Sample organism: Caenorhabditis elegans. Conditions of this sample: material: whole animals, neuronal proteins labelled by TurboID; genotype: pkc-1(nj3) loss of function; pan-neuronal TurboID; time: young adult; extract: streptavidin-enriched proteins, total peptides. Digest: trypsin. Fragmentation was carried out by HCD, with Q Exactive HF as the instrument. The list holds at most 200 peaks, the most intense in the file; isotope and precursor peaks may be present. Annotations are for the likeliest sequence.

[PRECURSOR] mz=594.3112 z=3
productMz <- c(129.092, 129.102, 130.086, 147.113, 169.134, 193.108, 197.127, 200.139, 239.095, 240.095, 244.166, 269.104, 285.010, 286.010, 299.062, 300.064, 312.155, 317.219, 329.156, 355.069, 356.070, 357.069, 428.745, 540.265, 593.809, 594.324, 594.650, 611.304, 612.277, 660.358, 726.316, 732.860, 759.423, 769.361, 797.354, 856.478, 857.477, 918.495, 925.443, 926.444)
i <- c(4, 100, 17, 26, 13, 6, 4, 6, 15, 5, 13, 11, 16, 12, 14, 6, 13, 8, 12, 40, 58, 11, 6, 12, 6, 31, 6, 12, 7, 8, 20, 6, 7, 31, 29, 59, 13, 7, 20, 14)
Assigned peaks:
| m/z | ion |
|---|---|
| 147.113 | y(1)+ |
| 317.219 | y(3)+ |
| 660.358 | y(6)+ |
| 759.423 | y(7)+ |
| 856.478 | y(8)+ |
| 428.745 | y(8)++ |
| 329.156 | b(3)+ |
| 612.277 | b(6)+ |
| 726.316 | b(7)+ |
| 797.354 | b(8)+ |
| 925.443 | b(9)+ |
| 732.860 | b(14)++ |
| 129.102 | y(1)-H2O+ |
| 130.086 | y(1)-NH3+ |
| 769.361 | a(8)+ |
| 312.155 | int(PVD) |
| 540.265 | int(PVDLD) |
| 611.304 | int(PVDLDA) |
| 857.477 | y(8)+ isotope |
| 926.444 | b(9)+ isotope |
Ranked matches: {"DGRPGENAKPVDLDAVK": "confident, 99%"}
Monoisotopic mass: 1779.9115 Da; Precursor error: +0.1 ppm; Share of listed intensity explained: 60%; Bond coverage: 9 of 16; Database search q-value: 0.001; Order taken from the database: D1-R3, P4-E6, D12-D14, A15-V16